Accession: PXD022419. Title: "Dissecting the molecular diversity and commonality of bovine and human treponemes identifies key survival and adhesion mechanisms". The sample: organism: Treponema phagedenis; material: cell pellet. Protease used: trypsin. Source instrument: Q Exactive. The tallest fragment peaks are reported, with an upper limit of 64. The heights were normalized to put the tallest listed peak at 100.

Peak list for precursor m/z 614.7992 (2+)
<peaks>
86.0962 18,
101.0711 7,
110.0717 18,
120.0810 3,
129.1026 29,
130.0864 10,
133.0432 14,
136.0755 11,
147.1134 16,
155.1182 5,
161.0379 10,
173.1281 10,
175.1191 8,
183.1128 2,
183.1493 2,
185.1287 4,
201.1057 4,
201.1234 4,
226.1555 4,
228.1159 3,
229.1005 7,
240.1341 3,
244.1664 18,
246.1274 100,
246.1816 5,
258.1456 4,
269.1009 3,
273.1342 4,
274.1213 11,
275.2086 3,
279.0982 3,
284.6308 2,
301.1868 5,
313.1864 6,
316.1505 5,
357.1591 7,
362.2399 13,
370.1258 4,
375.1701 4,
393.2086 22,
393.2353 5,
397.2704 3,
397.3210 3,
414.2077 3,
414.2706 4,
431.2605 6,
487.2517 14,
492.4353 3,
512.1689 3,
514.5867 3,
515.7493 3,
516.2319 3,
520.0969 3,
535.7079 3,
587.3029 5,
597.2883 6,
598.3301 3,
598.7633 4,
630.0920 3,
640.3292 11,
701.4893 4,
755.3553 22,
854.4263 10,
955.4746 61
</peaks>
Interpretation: C[+57.0215]ITVDYDSKK
Confidence: confident
Monoisotopic mass: 1227.5805 Da | Cleavages seen: 7 of 9 | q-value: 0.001 | Neutral mass: 1227.584 Da | Peptide ends: one end was not made by the enzyme | Order not fixed by the main ion series: C1-I2, Y6-D7
Ion assignments: {"immonium L/I": 86.0962, "y1-H2O": 129.1026, "y1-NH3": 130.0864, "a1": 133.0432, "immonium Y": 136.0755, "y1": 147.1134, "int. TV-CO": 173.1281, "int. TV-H2O": 183.1128, "int. TV": 201.1234, "a2": 246.1274, "b2": 274.1213, "y2": 275.2086, "int. DY": 279.0982, "int. TVD": 316.1505, "b3-H2O": 357.1591, "y3": 362.2399, "b3": 375.1701, "y5": 640.3292, "y6": 755.3553, "y7": 854.4263, "y8": 955.4746}